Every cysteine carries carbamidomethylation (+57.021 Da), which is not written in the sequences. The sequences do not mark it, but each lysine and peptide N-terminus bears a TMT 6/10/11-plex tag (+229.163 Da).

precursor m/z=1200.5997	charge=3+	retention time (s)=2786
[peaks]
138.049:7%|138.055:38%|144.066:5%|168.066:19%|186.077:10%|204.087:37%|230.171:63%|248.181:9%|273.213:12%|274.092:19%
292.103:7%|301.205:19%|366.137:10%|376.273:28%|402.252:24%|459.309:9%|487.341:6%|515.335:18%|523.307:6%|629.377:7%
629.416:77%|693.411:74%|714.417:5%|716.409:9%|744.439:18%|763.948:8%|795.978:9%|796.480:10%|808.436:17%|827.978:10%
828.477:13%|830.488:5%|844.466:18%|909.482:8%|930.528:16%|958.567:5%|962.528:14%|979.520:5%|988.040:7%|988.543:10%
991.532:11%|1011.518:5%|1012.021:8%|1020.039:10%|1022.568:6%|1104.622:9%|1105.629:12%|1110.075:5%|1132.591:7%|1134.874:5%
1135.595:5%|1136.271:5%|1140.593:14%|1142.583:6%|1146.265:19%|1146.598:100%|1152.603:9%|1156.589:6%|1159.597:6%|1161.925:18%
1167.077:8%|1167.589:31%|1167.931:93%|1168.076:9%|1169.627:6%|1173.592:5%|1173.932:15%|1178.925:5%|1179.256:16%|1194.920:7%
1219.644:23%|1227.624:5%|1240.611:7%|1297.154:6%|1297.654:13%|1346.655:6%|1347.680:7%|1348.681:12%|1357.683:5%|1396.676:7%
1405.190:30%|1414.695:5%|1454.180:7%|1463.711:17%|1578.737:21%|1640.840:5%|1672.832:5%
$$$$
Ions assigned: y1 (376.273); y2 (523.307); y4 (693.411); y5 (808.436); y6 (909.482); y7 (1022.568); y8 (1169.627); y9²⁺ (763.948); y10²⁺ (827.978); y13²⁺ (1011.518); b1 (301.205); b2 (402.252); b3 (515.335); b4 (629.377); b5 (716.409); b6 (844.466); b7 (991.532); b8 (1104.622); b9 (1219.644); b10 (1348.681); b11 (1463.711); b12 (1578.737); b20²⁺ (1396.676); b21²⁺ (1454.180); y2-CH4SO (459.309); y4-CH4SO (629.416); y5-CH4SO (744.439); y7-CH4SO (958.567); y8-NH3 (1152.603); y10-CH4SO²⁺ (795.978); y13-H3PO4²⁺ (962.528); y13-CH4SO²⁺ (979.520); y14-H3PO4²⁺ (1020.039); b17-H3PO4²⁺ (1167.077); b18-H3PO4²⁺ (1240.611); b19-H3PO4²⁺ (1297.154); b20-H3PO4²⁺ (1347.680); b21-H3PO4²⁺ (1405.190); a1 (273.213); a3 (487.341); p-H3PO4³⁺ (1167.931); p-CH4SO³⁺ (1179.256); p-NH3³⁺ (1194.920); whole tag (230.171); y10-CH4SO²⁺ iso1 (796.480); y10²⁺ iso1 (828.477); y13²⁺ iso1 (1012.021); b8 iso1 (1105.629); b19-H3PO4²⁺ iso1 (1297.654)
Possible peptides:
#1 ATINSQFLDEDDAES[Phospho]QKFLTN[Deamidated]GLM[Oxidation]K | probable, 90%
Elemental formula: C145[13C]12H251N33[15N]3O55PS
Calculated monoisotopic mass: 3598.7722 Da
Precursor mass error: +1.4 ppm
Share of listed intensity explained: 63%
Backbone bonds with an ion: 21 of 24
Protein: Sodium-coupled neutral amino acid transporter 4 isoform X1 (slc38a4, A0AC58J6E0)
Residues: 32-56
Neutral mass: 3598.777 Da
Order taken from the database: A13-S15, G22-L23

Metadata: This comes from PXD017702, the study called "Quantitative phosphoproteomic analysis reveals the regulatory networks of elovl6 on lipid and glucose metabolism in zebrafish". The sample comes from Danio rerio. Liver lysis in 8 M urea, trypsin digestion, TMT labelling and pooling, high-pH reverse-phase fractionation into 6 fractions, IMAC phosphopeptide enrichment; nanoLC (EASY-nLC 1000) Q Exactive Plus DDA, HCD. Recorded for this sample: material: liver; extract: IMAC phosphopeptide enrichment; tmt mix: wild type and elovl6 knockout livers. Proteins were proteolysed with trypsin. Acquired on Q Exactive Plus with HCD.